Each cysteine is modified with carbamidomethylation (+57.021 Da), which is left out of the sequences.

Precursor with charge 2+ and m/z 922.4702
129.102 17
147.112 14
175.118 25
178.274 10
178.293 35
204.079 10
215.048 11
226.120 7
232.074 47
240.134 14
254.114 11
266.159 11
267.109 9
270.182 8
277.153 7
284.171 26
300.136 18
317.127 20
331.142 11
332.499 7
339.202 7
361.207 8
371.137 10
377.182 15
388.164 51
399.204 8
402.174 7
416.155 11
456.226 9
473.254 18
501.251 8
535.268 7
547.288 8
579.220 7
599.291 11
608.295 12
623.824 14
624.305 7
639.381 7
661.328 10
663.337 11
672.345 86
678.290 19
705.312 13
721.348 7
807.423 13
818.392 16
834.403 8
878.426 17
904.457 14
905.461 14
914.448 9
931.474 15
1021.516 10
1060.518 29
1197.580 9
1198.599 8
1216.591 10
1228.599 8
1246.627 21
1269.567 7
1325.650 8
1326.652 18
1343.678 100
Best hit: ACVGLPPQNHMLLEHK
Match confidence: 99%
Calculated monoisotopic mass: 1842.9233 Da; Precursor error: +1.4 ppm; Bonds covered: 9 of 15; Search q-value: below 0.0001; Protein match: Inositol-3-phosphate synthase 1 (Isyna1, Q9JHU9); Position in protein: 492-507
Peak labels: 1343.678 [y11]; 672.345 [y11++]; 388.164 [b4]; 232.074 [b2]; 284.171 [y2]; 1246.627 [y10]; 317.127 [int. CVG]; 1326.652 [y11-NH3]; 473.254 [a5]; 878.426 [y15-NH3++]; 129.102 [y1-H2O]; 623.824 [y10++]; 147.112 [y1]; 705.312 [int. PPQNHM]; 266.159 [y2-H2O]; 663.337 [y11-H2O++]; 331.142 [b3]; 204.079 [a2]; 1021.516 [y8]; 267.109 [int. EH]; 270.182 [int. VGL]; 501.251 [b5]; 639.381 [y5]; 226.120 [int. PQ]

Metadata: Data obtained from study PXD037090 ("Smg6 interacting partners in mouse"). Sampled organism(s): Mus musculus. The digesting enzyme was trypsin. Instrument and fragmentation method: LTQ Orbitrap Elite, HCD.